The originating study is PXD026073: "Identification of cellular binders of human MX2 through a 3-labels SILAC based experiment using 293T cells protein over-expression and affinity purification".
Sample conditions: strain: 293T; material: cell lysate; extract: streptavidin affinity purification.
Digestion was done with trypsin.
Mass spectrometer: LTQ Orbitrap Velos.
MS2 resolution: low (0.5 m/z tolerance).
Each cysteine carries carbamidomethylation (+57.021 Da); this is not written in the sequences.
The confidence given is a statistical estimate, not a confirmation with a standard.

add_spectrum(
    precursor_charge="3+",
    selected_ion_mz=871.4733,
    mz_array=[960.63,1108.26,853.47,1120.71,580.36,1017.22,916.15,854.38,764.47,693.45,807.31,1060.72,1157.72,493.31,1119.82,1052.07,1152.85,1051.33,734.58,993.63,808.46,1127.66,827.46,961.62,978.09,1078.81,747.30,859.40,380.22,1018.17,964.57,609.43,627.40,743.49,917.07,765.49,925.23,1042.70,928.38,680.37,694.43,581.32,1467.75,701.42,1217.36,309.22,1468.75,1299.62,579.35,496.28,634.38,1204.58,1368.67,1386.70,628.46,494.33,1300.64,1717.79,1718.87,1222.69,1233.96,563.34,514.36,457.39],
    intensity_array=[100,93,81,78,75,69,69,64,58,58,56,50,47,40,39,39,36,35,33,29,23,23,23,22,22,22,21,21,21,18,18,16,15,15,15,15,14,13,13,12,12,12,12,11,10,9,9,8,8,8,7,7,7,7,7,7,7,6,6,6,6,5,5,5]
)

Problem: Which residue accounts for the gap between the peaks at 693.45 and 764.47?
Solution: The residue matching the gap of 71.02 is alanine (A), residue mass 71.04.

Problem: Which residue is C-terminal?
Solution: R, arginine.

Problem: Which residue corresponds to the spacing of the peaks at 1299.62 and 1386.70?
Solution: The gap equals 87.08 and corresponds to serine (S), which has a residue mass of 87.03.

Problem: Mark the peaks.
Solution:
ion	m/z
y2	309.22
y3	380.22
y4	493.31
y5	580.36
y6	693.45
y7	764.47
y9	964.57
y10	1127.66
y18^2	993.63
y20^2	1078.81
b4	457.39
b5	514.36
b6	627.40
b8	827.46
b9	928.38
b12	1299.62
b13	1386.70
b14^2	743.49
b17^2	925.23
b18^2	960.63
b19^2	1017.22
b20^2	1060.72
b22^2	1152.85
y5-17	563.34
b5-18	496.28
b6-18	609.43
b7-18	680.37
b13-18	1368.67
b14-18	1467.75
b14-18^2	734.58
b16-18	1717.79
b16-18^2	859.40
b17-18^2	916.15
b21-18^2	1108.26
y4 isotope	494.33
y5 isotope	581.32
b6 isotope	628.46
y6 isotope	694.43
y7 isotope	765.49
b12 isotope	1300.64
b14-18 isotope	1468.75
b16-18 isotope	1718.87

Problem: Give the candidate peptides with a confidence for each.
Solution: ETILGLAETLEESVYSIAISLAQR(+6.02) (confident, 99%)